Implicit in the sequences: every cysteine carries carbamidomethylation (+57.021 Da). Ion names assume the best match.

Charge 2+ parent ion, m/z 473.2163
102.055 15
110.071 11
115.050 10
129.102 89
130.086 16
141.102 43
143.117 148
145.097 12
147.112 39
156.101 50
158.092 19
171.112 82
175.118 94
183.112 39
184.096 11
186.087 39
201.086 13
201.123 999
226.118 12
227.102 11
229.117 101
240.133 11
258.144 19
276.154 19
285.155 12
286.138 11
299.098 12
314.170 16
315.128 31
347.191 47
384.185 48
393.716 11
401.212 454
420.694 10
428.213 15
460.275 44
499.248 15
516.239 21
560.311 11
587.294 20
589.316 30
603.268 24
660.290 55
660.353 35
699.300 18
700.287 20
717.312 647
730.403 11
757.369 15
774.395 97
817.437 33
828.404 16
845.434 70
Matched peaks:
201.123	a2
717.312	y7
401.212	y3
143.117	int IG-CO
229.117	b2
175.118	y1
171.112	int IG
660.290	y6
384.185	y3-NH3
603.268	y5
516.239	y4
700.287	y7-NH3
158.092	y1-NH3
258.144	a3
699.300	y7-H2O
102.055	immonium E
227.102	int PE
286.138	b3
115.050	int GG
Candidate peptides:
#1 DIGGSDPER | 99%
Monoisotopic mass: 944.4199 Da
Share of listed intensity explained: 75%
Bond coverage: 6 of 8
Precursor neutral mass: 944.418 Da

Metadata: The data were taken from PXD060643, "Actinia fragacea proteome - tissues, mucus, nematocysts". This sample is of Actinia fragacea origin. Sample details: extract: SDT buffer protein extract, trypsin digest. The proteins had been digested by trypsin. Acquisition details: instrument Q Exactive HF, fragmentation HCD.